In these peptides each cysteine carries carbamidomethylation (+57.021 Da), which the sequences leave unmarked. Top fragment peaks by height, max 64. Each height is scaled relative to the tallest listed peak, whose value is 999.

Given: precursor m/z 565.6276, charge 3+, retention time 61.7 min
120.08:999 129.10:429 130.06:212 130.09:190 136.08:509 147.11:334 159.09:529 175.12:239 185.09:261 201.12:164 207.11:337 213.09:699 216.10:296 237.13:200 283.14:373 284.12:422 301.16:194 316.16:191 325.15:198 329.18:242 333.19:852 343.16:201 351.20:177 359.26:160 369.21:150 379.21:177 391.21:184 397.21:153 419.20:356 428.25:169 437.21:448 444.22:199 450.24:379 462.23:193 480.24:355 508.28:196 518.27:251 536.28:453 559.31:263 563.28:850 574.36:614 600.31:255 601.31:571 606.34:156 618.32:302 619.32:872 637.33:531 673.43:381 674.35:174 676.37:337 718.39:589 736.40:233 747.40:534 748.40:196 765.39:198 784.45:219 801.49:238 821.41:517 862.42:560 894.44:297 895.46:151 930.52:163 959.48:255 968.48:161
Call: EAVHVTVPDAITEWK (99%)
Modified residues: none
Calculated mass: 1693.8675 Da
Explained intensity: 51%
Backbone bonds with an ion: 10 of 14
Measured neutral mass: 1693.861 Da
Order not shown by the fragments: E1-V5
Peak assignments: 129.10 y1-H2O, 130.09 y1-NH3, 147.11 y1, 159.09 Imm-W, 185.09 int. PD-CO, 201.12 int. VT, 213.09 int. PD, 237.13 int. VH, 284.12 int. PDA, 316.16 y2-NH3, 333.19 y2, 397.21 int. PDAI, 419.20 b4-H2O, 444.22 y3-H2O, 462.23 y3, 480.24 y8++, 508.28 a5, 518.27 b5-H2O, 536.28 b5, 563.28 y4, 619.32 b6-H2O, 637.33 b6, 676.37 y5, 718.39 b7-H2O, 747.40 y6, 862.42 y7, 959.48 y8

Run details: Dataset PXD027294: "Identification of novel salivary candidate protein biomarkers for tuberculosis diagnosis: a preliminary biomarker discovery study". This one is from Homo sapiens. Sample details: material: saliva. Peptides were produced with trypsin as the protease. Measured on Q Exactive (HCD).